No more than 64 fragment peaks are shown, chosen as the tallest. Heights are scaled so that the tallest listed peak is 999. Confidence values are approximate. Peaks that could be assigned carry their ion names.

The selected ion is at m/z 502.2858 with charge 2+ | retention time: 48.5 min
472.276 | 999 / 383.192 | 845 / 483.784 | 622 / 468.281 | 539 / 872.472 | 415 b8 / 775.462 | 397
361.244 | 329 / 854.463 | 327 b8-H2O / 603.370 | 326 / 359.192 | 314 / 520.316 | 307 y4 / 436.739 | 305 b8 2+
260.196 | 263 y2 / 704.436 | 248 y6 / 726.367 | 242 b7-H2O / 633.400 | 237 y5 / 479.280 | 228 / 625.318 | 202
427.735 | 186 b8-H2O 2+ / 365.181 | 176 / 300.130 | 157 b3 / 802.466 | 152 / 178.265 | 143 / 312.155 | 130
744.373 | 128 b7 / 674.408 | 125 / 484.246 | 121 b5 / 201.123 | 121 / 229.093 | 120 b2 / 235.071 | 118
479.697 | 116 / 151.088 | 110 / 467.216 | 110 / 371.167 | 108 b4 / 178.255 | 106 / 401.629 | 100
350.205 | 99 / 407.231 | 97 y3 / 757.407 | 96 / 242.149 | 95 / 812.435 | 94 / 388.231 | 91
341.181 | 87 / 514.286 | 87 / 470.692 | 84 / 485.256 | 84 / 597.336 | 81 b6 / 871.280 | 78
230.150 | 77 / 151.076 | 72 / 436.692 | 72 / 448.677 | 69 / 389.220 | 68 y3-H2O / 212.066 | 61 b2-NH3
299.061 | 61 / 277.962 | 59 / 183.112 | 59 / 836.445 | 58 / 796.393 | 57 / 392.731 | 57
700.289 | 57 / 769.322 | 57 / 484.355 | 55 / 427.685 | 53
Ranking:
1. NNAAIIM[+15.9949]KI	0.99
Precursor mass error: +3.8 ppm; Matched intensity: 30%; Source protein: Glia maturation factor beta (GMFB, P60983); Location: 28-36; Taxon: Homo sapiens

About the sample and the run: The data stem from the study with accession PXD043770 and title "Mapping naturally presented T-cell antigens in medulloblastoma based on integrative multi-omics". This sample is of Homo sapiens origin. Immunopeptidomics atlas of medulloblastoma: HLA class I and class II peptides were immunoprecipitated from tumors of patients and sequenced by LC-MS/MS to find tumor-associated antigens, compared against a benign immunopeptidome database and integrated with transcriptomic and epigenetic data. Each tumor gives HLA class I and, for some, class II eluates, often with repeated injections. Experimental condition: material: brain tumor tissue; clinical group: medulloblastoma; extract: HLA class I immunoprecipitation (W6/32). Note that the peptides were measured with no protease digestion. Instrument: Orbitrap Fusion Lumos; fragmentation: CID.